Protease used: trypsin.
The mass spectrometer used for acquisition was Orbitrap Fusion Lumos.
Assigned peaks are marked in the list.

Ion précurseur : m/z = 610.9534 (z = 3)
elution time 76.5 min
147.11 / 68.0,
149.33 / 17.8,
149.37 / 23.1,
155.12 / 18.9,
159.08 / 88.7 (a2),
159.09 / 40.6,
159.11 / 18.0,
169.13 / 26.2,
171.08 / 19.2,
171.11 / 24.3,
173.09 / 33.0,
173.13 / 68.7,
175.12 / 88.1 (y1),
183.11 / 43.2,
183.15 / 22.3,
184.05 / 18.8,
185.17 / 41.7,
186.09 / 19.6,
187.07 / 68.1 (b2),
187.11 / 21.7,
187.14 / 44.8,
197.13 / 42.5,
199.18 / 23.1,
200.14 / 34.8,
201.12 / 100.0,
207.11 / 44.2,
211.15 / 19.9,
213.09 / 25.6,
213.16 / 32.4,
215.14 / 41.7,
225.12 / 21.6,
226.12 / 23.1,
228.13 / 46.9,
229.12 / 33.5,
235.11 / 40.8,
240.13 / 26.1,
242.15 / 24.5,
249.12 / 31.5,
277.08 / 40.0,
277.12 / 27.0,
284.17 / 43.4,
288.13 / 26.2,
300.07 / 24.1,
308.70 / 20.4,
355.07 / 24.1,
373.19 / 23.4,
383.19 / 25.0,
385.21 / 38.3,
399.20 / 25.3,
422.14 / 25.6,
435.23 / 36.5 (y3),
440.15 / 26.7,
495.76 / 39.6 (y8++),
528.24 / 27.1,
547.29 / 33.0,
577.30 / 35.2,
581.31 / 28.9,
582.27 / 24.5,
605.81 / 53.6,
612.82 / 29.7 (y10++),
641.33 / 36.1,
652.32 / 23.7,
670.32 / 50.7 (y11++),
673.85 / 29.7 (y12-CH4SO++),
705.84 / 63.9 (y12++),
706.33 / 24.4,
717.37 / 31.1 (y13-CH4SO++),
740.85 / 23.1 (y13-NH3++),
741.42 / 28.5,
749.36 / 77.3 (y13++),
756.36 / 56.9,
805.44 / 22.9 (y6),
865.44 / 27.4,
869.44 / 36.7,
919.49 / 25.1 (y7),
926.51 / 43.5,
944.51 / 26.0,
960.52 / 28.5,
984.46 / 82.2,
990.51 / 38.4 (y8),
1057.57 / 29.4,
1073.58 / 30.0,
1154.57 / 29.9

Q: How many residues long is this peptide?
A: Peptide length = 16 residues.

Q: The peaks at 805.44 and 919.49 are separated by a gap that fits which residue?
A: With a residue mass of 114.04, asparagine (N) matches the gap of 114.05.

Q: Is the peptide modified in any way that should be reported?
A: Yep: oxidation on M15.

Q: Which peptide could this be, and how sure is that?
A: GEFSADAYANNQKIM(ox)R
Probability correct: 99%

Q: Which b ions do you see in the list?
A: b2.